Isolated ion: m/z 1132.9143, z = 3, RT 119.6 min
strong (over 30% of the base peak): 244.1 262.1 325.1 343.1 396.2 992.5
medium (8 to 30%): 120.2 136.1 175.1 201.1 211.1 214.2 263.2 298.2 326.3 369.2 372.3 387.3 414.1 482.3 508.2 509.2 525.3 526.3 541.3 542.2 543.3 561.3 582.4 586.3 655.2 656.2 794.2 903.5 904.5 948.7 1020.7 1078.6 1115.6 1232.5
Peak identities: 175.1: y1 +R, 262.1: y2 +S, 561.3: y5 +ALD, 903.5: y8 +KDV, 992.5: y18(2+), 1078.6: y20(2+) +GD, 244.1: b2 +EN, 343.1: b3 +V, 414.1: b4 +A, 655.2: b6 +QL, 508.2: b9(2+) +FNV, 325.1: b3-H2O, 396.2: b4-H2O, 525.3: b5-NH3
Matches: {"ENVAQLFNVLLGDSHGLN[Deamidated]IETLDKDVALDSR": 0.75}
Neutral mass: 3395.721 Da

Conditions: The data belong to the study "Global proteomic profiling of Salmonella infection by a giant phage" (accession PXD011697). The sample originates from Salmonella phage SPN3US. The sample: material: cells; medium: M9CA medium with glucose. Digested with trypsin. Which instrument? Orbitrap Fusion Lumos. Expect fragment mass errors of up to 0.5 m/z.